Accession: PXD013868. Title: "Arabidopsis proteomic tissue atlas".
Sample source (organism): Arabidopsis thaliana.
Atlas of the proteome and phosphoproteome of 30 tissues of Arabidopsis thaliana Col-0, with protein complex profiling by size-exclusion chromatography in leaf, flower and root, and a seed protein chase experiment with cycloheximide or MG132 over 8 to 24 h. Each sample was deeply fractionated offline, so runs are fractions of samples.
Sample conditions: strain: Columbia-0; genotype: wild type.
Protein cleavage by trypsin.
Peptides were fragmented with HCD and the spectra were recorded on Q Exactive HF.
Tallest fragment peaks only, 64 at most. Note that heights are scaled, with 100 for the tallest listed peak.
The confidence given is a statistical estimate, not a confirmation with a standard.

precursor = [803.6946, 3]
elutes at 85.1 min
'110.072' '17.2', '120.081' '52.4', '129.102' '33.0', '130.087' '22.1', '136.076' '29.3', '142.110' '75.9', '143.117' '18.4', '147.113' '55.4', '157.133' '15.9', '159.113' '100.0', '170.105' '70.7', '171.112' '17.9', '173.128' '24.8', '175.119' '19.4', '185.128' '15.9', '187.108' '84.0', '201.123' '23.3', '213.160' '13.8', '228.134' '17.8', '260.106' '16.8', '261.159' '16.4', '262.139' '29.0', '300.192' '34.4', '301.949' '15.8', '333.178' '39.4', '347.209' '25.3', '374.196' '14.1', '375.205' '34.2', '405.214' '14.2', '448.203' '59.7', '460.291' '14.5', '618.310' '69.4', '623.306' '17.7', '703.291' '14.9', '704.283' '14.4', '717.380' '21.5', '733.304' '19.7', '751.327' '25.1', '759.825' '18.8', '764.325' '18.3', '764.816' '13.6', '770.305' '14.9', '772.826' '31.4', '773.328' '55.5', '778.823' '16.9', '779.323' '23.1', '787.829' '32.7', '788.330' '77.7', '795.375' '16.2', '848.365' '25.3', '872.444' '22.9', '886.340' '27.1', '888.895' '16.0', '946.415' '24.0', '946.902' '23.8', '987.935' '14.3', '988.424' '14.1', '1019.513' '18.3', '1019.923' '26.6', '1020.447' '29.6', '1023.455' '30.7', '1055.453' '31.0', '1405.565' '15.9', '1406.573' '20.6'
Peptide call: SVIAM(ox)DGGLFEHYTQFSESM(ox)K, probability 0.90
Chemical formula: C105H157N25O36S2; Calculated monoisotopic mass: 2408.0664 Da; Precursor mass error: -1.9 ppm; Backbone bonds with an ion: 6 of 20; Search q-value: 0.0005; Order taken from the database: S1-V2, G7-M20
Fragment matches: 159.113 = a2, 187.108 = b2, 147.113 = y1, 120.081 = imm. F, 300.192 = b3, 375.205 = internal GGLF, 129.102 = y1-H2O, 1055.453 = y18²⁺, 1023.455 = y18-CH4SO²⁺, 136.076 = imm. Y, 1019.923 = y17²⁺, 946.415 = y16²⁺, 130.087 = y1-NH3, 228.134 = internal GGL, 110.072 = imm. H, 888.895 = y15²⁺, 987.935 = y17-CH4SO²⁺